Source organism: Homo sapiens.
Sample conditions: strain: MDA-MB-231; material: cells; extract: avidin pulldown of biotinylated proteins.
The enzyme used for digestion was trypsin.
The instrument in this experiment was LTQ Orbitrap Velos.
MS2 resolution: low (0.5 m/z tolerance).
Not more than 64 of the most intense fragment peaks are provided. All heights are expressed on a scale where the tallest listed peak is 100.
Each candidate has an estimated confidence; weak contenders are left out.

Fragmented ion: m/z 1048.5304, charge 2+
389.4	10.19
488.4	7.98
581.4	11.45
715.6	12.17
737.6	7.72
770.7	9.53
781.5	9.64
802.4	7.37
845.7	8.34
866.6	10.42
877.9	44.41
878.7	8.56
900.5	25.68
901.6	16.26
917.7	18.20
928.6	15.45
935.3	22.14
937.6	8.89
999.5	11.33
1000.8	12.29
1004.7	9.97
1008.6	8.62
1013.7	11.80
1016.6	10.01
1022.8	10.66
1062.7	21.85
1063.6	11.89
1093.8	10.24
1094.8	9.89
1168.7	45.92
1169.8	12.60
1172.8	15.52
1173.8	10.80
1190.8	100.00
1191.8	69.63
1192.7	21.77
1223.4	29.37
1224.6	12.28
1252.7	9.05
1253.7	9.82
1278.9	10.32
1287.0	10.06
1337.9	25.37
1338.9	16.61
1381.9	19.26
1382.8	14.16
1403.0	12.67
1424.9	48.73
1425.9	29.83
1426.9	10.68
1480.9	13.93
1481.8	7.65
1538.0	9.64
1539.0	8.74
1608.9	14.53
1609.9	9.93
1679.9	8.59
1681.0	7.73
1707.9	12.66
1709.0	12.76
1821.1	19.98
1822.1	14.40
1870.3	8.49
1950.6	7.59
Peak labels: [(389.4, "y(3)"), (488.4, "y(4)"), (715.6, "y(6)"), (1000.8, "y(9)"), (1168.7, "y(11)"), (1403.0, "y(13)"), (877.9, "y(16)²⁺"), (935.3, "y(17)²⁺"), (581.4, "b(5)"), (781.5, "b(7)"), (928.6, "b(8)"), (1252.7, "b(12)"), (1381.9, "b(13)"), (1480.9, "b(14)"), (1608.9, "b(15)"), (1707.9, "b(16)"), (1821.1, "b(17)"), (1008.6, "b(9)-NH3"), (900.5, "a(8)"), (1679.9, "a(16)"), (1169.8, "y(11)+i"), (1382.8, "b(13)+i"), (1481.8, "b(14)+i"), (1609.9, "b(15)+i"), (1709.0, "b(16)+i"), (1822.1, "b(17)+i")]
Sequence: VQDSEISFPAGVEVQVLEK + a sodium ion in place of a proton (+21.982 Da) (site open) (fairly confident, 90%)
Organism: Homo sapiens
Observed mass: 2095.046 Da